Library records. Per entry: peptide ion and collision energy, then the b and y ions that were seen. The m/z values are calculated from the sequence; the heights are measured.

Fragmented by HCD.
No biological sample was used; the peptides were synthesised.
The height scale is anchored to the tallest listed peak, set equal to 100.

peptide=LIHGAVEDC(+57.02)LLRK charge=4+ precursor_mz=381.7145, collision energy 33
147.113: 63 (y1)
303.214: 32 (y2)
345.210: 40 (y5^2)
402.723: 21 (y6^2)
416.298: 100 (y3)
433.228: 77 (y11^3)
467.245: 20 (y7^2)
492.293: 25 (b5)
529.382: 66 (y4)
580.808: 47 (y10^2)
591.361: 27 (b6)
689.413: 40 (y5)
804.440: 46 (y6)
933.482: 25 (y7)

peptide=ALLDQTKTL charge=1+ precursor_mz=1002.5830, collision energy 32
185.128: 75 (b2)
233.150: 6 (y2)
298.213: 40 (b3)
361.245: 55 (y3)
413.239: 55 (b4)
462.292: 41 (y4)
541.298: 37 (b5)
590.351: 25 (y5)
642.346: 66 (b6)
705.378: 31 (y6)
770.441: 29 (b7)
818.462: 20 (y7)
871.488: 100 (b8)
931.546: 4 (y8)

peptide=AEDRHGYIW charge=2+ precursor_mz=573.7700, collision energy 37
201.087: 22 (b2)
205.097: 46 (y1)
305.141: 18 (b5^2)
316.114: 2 (b3)
318.181: 16 (y2)
333.651: 74 (b6^2)
415.183: 37 (b7^2)
471.725: 3 (b8^2)
472.215: 24 (b4)
609.274: 11 (b5)
666.295: 73 (b6)
829.359: 100 (b7)
831.426: 3 (y6)
942.443: 12 (b8)
946.453: 8 (y7)
1075.496: 3 (y8)

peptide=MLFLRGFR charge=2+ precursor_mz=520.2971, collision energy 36
175.119: 100 (y1)
245.132: 100 (b2)
322.187: 4 (y2)
379.209: 68 (y3)
392.200: 33 (b3)
398.235: 30 (y6^2)
454.777: 39 (y7^2)
648.394: 7 (y5)
661.385: 17 (b5)
718.407: 18 (b6)
795.462: 26 (y6)
865.475: 23 (b7)

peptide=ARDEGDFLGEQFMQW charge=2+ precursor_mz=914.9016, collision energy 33
205.097: 75 (y1)
333.156: 44 (y2)
472.215: 17 (b4)
545.744: 32 (b10^2)
644.263: 100 (b6)
683.307: 22 (b12^2)
791.332: 46 (b7)
904.416: 85 (b8)
961.437: 49 (b9)
1090.480: 69 (b10)
1218.539: 97 (b11)
1365.607: 45 (b12)
1496.647: 50 (b13)

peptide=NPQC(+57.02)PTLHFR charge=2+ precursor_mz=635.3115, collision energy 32
175.119: 14 (y1)
212.103: 5 (b2)
322.187: 4 (y2)
340.162: 17 (b3)
385.719: 8 (y6^2)
459.246: 15 (y3)
465.734: 5 (y7^2)
572.330: 9 (y4)
578.290: 32 (y9^2)
770.431: 100 (y6)
930.461: 70 (y7)
1058.520: 15 (y8)

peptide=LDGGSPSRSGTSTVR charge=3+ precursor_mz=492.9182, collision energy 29
175.119: 5 (y1)
229.118: 16 (b2)
524.281: 26 (y10^2)
567.797: 10 (y11^2)
596.307: 9 (y12^2)
602.284: 2 (b13^2)
624.818: 100 (y13^2)
682.332: 93 (y14^2)

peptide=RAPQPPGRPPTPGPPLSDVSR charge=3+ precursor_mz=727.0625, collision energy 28
175.119: 17 (y1)
228.146: 8 (b2)
361.219: 60 (y3)
430.746: 23 (b8^2)
435.738: 8 (y8^2)
453.257: 11 (b4)
512.775: 7 (y10^2)
578.323: 9 (b11^2)
655.360: 10 (b13^2)
660.351: 19 (y13^2)
860.485: 6 (b8)
863.965: 22 (y17^2)
870.468: 8 (y8)
909.984: 100 (b18^2)
927.489: 4 (y9)
959.518: 10 (b19^2)
976.521: 24 (y19^2)
1003.034: 9 (b20^2)
1012.040: 24 (y20^2)
1024.542: 16 (y10)
1319.695: 9 (y13)

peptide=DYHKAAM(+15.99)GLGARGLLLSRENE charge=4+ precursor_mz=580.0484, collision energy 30
148.060: 37 (y1)
262.103: 4 (y2)
279.098: 6 (b2)
343.666: 4 (b6^2)
374.185: 4 (y6^2)
416.156: 8 (b3)
417.184: 7 (b7^2)
430.727: 3 (y7^2)
445.695: 2 (b8^2)
486.582: 6 (b14^3)
487.269: 2 (y8^2)
502.237: 7 (b9^2)
524.277: 10 (b15^3)
544.623: 4 (y15^3)
568.302: 3 (y16^3)
615.289: 4 (b5)
629.349: 8 (y11^2)
634.279: 24 (y5)
634.679: 36 (y18^3)
657.860: 100 (y12^2)
680.365: 99 (y19^3)
686.030: 8 (b19^3)
714.402: 18 (y13^2)
724.044: 5 (b20^3)
729.370: 12 (b14^2)
742.913: 70 (y14^2)
747.363: 15 (y6)
785.912: 11 (b15^2)
816.430: 8 (y15^2)
851.949: 3 (y16^2)
860.447: 5 (y7)
887.467: 12 (y17^2)
951.515: 5 (y18^2)